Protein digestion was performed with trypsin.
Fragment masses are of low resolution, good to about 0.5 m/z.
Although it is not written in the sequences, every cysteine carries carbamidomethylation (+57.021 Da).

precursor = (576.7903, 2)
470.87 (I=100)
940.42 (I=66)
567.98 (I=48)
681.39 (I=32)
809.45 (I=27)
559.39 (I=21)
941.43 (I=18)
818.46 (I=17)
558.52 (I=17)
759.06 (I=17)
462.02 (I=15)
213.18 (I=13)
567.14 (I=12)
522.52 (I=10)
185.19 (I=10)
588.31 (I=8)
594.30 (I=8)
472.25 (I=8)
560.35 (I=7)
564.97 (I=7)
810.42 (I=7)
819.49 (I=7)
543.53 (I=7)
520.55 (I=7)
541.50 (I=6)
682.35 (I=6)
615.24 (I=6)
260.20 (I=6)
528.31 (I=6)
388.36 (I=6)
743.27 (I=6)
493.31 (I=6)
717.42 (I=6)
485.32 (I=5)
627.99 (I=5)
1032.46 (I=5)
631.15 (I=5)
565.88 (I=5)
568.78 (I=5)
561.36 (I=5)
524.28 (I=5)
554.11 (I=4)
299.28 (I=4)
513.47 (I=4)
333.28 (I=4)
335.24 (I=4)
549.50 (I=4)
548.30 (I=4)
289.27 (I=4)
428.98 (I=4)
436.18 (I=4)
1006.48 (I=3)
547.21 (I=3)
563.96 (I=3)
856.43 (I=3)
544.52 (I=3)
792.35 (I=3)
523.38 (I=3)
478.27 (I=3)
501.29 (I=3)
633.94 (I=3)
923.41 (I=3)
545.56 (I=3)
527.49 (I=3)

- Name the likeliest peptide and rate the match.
  LVMQSTCSVK (confidence 0.99)

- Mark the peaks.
  333.28 y3 +SVK, 493.31 y4 +C, 594.30 y5 +T, 681.39 y6 +S, 809.45 y7 +Q, 940.42 y8 +M, 470.87 y8^2, 213.18 b2 +LV, 472.25 b4 +MQ, 559.39 b5 +S, 1006.48 b9, 923.41 y8-17, 185.19 a2, 567.98 precursor-18^2, 560.35 b5 M+1, 682.35 y6 M+1, 810.42 y7 M+1, 941.43 y8 M+1

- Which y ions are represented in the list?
  y3, y4, y5, y6, y7 and y8.

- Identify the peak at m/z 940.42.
  At m/z 940.42: y8, corresponding to the last 8 residues (MQSTCSVK), charge 1+.